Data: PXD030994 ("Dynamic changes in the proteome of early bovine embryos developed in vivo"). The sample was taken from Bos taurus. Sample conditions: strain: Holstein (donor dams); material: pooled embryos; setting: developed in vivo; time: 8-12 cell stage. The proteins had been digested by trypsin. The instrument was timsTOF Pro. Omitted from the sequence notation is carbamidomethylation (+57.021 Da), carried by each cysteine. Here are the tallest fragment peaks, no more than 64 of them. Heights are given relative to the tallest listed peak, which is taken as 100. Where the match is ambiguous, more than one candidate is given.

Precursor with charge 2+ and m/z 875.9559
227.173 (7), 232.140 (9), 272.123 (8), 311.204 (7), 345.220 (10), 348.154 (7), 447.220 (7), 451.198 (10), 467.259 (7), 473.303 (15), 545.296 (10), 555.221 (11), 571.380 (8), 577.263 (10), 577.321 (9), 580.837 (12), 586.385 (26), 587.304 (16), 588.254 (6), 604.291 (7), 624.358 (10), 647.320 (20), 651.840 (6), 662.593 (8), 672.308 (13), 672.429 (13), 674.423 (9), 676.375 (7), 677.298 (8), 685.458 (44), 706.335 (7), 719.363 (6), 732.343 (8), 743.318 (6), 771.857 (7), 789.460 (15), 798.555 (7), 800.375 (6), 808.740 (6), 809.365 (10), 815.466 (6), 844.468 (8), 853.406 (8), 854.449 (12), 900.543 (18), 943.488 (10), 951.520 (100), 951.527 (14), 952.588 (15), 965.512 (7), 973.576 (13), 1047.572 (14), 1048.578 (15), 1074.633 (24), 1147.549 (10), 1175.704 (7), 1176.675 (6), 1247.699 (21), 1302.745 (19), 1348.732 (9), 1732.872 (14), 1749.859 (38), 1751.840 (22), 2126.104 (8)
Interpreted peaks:
| m/z | ion |
|---|---|
| 232.140 | y2+ |
| 272.123 | b3+ |
| 345.220 | y3+ |
| 571.380 | y5+ |
| 580.837 | y10++ |
| 624.358 | y11++ |
| 672.429 | y6+ |
| 900.543 | y8+ |
| 1047.572 | y9+ |
| 1048.578 | y9+ isotope |
| 1247.699 | y11+ |
| 1348.732 | y12+ |
Peptide: EAAMTSLM(ox)DLTLLLGR
Match confidence: 90%
Molecular formula: C74H131N19O25S2
Monoisotopic mass: 1749.9005 Da
Error: -1.9 ppm
Source protein: Tubulin-specific chaperone D (TBCD, Q28205)
Taxon: Bos taurus
Neutral mass: 1749.897 Da
Order not fixed by the main ion series: E1-A3, D9-L10, G15-R16